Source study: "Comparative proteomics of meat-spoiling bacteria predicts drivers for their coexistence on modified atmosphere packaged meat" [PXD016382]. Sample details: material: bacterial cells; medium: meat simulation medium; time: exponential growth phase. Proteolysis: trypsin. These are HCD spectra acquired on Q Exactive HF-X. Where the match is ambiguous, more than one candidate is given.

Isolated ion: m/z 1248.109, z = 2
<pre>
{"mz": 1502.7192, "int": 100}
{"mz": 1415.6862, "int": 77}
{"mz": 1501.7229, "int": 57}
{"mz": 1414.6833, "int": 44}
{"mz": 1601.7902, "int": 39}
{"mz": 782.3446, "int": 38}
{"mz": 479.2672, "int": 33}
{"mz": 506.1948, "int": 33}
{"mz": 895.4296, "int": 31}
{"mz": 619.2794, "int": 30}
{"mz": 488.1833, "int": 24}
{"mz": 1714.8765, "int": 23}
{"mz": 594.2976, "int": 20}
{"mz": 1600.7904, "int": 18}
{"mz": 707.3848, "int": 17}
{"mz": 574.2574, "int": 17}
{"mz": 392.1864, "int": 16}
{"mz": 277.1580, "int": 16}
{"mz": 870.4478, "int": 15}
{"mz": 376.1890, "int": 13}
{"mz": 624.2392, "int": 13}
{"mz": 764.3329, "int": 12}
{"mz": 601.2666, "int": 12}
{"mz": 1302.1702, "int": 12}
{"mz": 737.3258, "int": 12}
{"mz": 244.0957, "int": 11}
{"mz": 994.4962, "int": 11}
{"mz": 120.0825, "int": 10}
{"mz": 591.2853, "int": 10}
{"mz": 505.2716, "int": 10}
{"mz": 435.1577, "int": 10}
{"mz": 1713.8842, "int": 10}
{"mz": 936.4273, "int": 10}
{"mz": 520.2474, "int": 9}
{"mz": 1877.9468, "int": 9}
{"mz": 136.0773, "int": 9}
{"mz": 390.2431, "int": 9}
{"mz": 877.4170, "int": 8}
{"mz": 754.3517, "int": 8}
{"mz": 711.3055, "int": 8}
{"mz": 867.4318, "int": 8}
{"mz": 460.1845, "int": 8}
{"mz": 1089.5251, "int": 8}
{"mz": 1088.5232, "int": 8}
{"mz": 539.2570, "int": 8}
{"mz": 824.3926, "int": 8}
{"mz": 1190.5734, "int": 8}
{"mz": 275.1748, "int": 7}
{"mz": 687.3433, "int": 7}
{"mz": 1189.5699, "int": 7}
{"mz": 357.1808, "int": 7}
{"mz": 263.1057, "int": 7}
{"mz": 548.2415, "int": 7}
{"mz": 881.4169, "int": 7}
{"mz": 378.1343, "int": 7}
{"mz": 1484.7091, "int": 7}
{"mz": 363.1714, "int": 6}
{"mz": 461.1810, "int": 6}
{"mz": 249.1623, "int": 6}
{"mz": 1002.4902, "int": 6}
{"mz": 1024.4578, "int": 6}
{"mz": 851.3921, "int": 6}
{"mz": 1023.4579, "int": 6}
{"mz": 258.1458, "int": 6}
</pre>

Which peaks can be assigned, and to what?
275.1748 y2+ +QK
479.2672 y4+ +GF
594.2976 y5+ +D
707.3848 y6+ +L
870.4478 y7+ +Y
1088.5232 y9+ +SM
1189.5699 y10+ +T
1414.6833 y12+ +PQ
1501.7229 y13+ +S
1600.7904 y14+ +V
1713.8842 y15+ +L
244.0957 b3+ +AGD
506.1948 b5+ +FD
619.2794 b6+ +L
782.3446 b7+ +Y
895.4296 b8+ +L
994.4962 b9+ +V
258.1458 y2-NH3+
488.1833 b5-H2O+
601.2666 b6-H2O+
764.3329 b7-H2O+
877.4170 b8-H2O+
591.2853 a6+
754.3517 a7+
867.4318 a8+
249.1623 internal LY-CO
263.1057 internal DF
277.1580 internal LY
376.1890 internal FDL
378.1343 internal DFD
390.2431 internal LYL
392.1864 internal DLY
435.1577 internal GDFD
505.2716 internal DLYL
539.2570 internal FDLY
120.0825 imm F
136.0773 imm Y
1089.5251 y9+ M+1
1190.5734 y10+ M+1
1502.7192 y13+ M+1

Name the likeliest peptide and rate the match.
1. AGDFDLYLVSPQTSMYLDGFQK	99%

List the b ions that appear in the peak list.
b3, b5, b6, b7, b8 and b9.

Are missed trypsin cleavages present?
Missed sites: 0.